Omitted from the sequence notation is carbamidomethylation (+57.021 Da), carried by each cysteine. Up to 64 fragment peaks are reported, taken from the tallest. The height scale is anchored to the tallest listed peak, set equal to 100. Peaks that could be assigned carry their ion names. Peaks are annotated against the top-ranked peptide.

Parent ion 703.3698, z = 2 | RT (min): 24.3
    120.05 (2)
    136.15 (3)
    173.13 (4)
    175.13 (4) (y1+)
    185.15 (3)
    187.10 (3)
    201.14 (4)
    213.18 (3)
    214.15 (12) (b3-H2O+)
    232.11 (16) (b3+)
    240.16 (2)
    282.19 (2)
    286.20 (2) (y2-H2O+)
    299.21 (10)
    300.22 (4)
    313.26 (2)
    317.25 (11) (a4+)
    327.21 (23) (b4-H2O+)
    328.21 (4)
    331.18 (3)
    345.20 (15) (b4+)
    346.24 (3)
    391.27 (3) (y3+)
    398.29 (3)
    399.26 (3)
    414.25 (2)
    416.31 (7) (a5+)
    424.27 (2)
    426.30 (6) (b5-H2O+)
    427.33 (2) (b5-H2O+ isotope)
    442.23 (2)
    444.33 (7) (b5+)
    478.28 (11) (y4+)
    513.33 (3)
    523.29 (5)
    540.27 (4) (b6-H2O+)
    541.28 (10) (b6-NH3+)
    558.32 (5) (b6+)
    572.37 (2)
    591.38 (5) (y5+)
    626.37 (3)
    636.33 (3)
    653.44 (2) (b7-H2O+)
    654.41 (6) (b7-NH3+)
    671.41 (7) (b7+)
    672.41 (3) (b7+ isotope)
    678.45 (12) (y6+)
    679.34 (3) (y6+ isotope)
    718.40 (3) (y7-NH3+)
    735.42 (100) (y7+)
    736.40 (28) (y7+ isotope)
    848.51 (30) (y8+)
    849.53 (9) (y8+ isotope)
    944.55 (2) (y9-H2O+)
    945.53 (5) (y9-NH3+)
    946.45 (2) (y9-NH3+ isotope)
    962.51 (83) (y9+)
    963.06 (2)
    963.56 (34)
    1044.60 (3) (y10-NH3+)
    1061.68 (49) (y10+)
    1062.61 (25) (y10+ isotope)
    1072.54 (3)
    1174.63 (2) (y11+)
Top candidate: SGSIVNIGSISSER (prob. 0.99)
Error: +3.0 ppm
Cleavages seen: 10 of 13
Stretches of unproven order: S1-S3, S12-E13

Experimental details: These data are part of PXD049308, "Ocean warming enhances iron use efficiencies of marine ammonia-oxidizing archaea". Sample: Nitrosopumilus maritimus SCM1. Sample conditions: strain: SCM1; material: whole cells; medium: trace metal clean medium with 1 mM ammonia. Digestion of the proteins employed trypsin. Which instrument? Orbitrap Fusion. Fragments were measured at unit resolution, so match them within 0.5 m/z.